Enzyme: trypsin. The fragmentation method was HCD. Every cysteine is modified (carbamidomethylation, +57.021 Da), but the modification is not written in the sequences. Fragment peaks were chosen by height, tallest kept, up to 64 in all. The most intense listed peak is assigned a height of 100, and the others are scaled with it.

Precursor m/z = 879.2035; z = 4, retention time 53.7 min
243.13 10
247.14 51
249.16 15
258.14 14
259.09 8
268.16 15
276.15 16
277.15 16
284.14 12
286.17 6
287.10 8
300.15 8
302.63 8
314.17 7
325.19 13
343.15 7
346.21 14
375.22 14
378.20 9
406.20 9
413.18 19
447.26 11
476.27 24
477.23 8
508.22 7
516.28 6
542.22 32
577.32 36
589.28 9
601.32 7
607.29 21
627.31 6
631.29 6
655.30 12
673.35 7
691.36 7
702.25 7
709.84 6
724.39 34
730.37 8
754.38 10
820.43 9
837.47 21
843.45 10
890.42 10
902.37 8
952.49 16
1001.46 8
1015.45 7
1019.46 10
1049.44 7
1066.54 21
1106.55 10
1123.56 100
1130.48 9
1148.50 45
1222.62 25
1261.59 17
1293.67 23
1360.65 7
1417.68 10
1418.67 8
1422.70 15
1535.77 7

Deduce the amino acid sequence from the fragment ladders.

The precursor m/z of 879.2035 at charge 4+ translates to a neutral mass of 3512.785 Da.

From the C-terminus, the y series, with water plus one proton (19.018) as its origin:
y2 276.15: +257.13 = a mass that would fit A + W, or E + K, or R + T
y3 375.22: +99.07 = V
y4 476.27: +101.05 = T
y5 577.32: +101.05 = T
y6 724.39: +147.07 = F
y7 837.47: +113.08 = L/I
y8 952.49: +115.02 = D
y9 1066.54: +114.05 = N
y10 1123.56: +57.02 = G
y11 1222.62: +99.06 = V
y12 1293.67: +71.05 = A
y13 1422.70: +129.03 = E
MH+ - last y ion: 2091.09 = an unassigned stretch

b series read N-terminus first; origin at a proton (1.007):
b2 247.14: +246.13 = a mass that would fit F + V
b3 346.21: +99.07 = V
b4 447.26: +101.05 = T
b5 607.29: +160.03 = C(+57.02)
b7 890.42: +283.13 = a mass that would fit P + W
b8 1019.46: +129.04 = E
b9 1148.50: +129.04 = E
b10 1261.59: +113.09 = L/I
b11 1360.65: +99.06 = V
b12 1417.68: +57.03 = G

Between the cleavages of b 1417.68 and y 1422.70, by the precursor mass: 674.42 = an unassigned stretch

Reading, N- to C-terminus: <gap 246.13>VTC<gap 283.13>EELVG<gap 674.42>EAVGNDLFTTV<gap 257.13> (unresolved stretches are given as masses). I and L are not distinguished.

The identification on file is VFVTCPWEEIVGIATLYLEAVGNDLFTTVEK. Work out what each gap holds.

246.13 Da is VF, whose residues add up to 246.137.
283.13 Da is PW, whose residues add up to 283.132.
674.42 Da is IATLYL, whose residues add up to 674.400.
257.13 Da is EK, whose residues add up to 257.138.
The whole peptide comes to 3512.779 Da, against 3512.785 measured.

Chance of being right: 0.99
Peak labels: 1123.56 is y10, 247.14 is b2, 1148.50 is b9, 577.32 is y5, 724.39 is y6, 542.22 is int(PWEE), 1222.62 is y11, 476.27 is y4, 1293.67 is y12, 1066.54 is y9, 607.29 is b5, 837.47 is y7, 413.18 is int(PWE), 1261.59 is b10, 276.15 is y2, 952.49 is y8, 277.15 is int(LY), 1422.70 is y13, 249.16 is int(LY-CO), 268.16 is int(IAT-H2O), 258.14 is y2-H2O, 375.22 is y3, 346.21 is b3, 284.14 is int(PW), 447.26 is b4, 1019.46 is b8, 890.42 is b7, 243.13 is int(EI), 754.38 is int(PWEEIV), 1417.68 is b12, 378.20 is int(TLY), 589.28 is b5-H2O, 406.20 is int(YLE), 259.09 is int(EE), 287.10 is int(GND), 1001.46 is b8-H2O, 477.23 is int(YLEA), 300.15 is int(EAV), 1360.65 is b11, 508.22 is int(FVTC), 314.17 is int(LEA), 286.17 is int(IAT)